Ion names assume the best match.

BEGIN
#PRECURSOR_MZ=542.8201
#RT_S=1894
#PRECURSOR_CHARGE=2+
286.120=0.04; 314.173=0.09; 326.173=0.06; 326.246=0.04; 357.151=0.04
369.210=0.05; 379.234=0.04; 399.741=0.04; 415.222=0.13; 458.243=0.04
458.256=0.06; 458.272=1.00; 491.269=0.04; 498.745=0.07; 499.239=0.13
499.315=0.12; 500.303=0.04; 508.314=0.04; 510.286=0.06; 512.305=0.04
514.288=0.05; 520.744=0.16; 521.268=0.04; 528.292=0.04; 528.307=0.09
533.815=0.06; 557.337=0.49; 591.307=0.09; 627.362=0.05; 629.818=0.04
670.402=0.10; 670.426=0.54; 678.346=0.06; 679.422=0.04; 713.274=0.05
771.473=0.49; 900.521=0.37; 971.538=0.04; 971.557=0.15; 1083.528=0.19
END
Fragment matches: 458.272 y4, 557.337 y5 +V, 670.426 y6 +L, 771.473 y7 +T, 900.521 y8 +E, 971.557 y9 +A, 314.173 b3 +LAE, 415.222 b4 +T, 528.307 b5 +L, 627.362 b6 +V, 510.286 b5-H2O, 533.815 precursor-H2O²⁺
Assignment: LAETLVPVSR
P(correct): 99%
Mods: none
Precursor error: -2.9 ppm
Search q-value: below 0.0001
Species: Caulobacter vibrioides
Neutral mass: 1083.626 Da

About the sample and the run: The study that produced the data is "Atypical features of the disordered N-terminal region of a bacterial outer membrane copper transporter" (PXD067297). Sample species: Caulobacter vibrioides NA1000. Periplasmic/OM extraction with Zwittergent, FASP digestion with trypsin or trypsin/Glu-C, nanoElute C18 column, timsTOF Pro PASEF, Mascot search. The proteins underwent trypsin digestion. The spectra were recorded on timsTOF Pro.